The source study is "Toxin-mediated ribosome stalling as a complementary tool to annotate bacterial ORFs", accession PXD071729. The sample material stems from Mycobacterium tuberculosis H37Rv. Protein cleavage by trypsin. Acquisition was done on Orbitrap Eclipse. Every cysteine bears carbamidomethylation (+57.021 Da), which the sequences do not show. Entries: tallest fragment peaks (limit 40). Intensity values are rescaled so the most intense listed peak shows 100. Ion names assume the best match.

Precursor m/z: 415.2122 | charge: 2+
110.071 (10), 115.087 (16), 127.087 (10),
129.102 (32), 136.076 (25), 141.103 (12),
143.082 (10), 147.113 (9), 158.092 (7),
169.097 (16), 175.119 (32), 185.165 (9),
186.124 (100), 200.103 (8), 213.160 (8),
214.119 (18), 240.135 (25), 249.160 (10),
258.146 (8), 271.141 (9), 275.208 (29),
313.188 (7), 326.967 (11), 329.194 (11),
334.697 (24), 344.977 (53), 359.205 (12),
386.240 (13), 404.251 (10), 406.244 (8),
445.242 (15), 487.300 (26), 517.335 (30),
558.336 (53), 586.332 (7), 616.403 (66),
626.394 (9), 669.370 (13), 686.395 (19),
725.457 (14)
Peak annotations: y1 175.119, y3 359.205, y5 586.332, y1-NH3 158.092
Putative peptide: GGENISPR, 90%
Precursor mass error: +1.0 ppm
Bond coverage: 3 of 7
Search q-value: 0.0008
Taxon: Mycobacterium tuberculosis
Residues whose order the peaks leave open: G1-E3, N4-I5, S6-P7
Probably co-isolated: NVVLEKK/2 at m/z 415.26, with y1 147.113, b2 214.119, y2 275.208, b3 313.188, y3 404.251, y4 517.335, y5 616.403